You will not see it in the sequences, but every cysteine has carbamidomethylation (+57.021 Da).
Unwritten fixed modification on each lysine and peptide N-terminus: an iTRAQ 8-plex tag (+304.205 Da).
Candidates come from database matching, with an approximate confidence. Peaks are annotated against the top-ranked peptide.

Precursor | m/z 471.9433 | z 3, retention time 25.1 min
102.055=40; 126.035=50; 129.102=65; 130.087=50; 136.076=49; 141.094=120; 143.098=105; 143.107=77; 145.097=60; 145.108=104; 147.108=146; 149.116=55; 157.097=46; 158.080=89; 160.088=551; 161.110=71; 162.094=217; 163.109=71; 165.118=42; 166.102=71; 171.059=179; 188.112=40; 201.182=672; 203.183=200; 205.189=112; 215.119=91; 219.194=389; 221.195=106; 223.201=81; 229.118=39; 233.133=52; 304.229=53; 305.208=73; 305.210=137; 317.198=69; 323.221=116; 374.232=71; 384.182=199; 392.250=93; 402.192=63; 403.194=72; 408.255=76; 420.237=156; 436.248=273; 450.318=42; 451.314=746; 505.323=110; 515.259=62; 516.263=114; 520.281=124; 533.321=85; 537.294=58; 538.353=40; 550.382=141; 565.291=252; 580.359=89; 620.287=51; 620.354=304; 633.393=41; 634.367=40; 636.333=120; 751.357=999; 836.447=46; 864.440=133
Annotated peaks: 451.31 y1; 550.38 y2; 436.25 b1; 565.29 b2; 636.33 b3; 751.36 b4; 864.44 b5; 408.26 a1; 537.29 a2; 836.45 a5; 102.06 imm(E); 305.21 cleaved tag
Best hit: MEADLVK
ID confidence: almost certain, 99%
Chemical formula: C48[13C]14H108N14[15N]2O18S; Monoisotopic mass: 1412.8159 Da; Bond coverage: 6 of 6; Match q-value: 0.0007; Observed mass: 1412.808 Da

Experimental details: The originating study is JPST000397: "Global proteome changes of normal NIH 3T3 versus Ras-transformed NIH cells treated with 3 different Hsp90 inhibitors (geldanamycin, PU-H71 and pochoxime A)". Sample: Mus musculus. Cell pellets after 24 h inhibitor or DMSO treatment; tryptic digestion, iTRAQ 8-plex labelling, peptide fractionation, LC-MS/MS on TripleTOF 5600, quantification with ProteinPilot. The sample: material: cultured fibroblast cells; time: 24 h treatment; medium: DMEM with 10% fetal bovine serum; mixed in run: normal NIH-3T3 and Ras-transformed NIH-3T3 cells treated with vehicle (DMSO), geldanamycin, PU-H71 or pochoxime A. Digestion was done with trypsin. The mass spectrometer used for acquisition was TripleTOF 5600.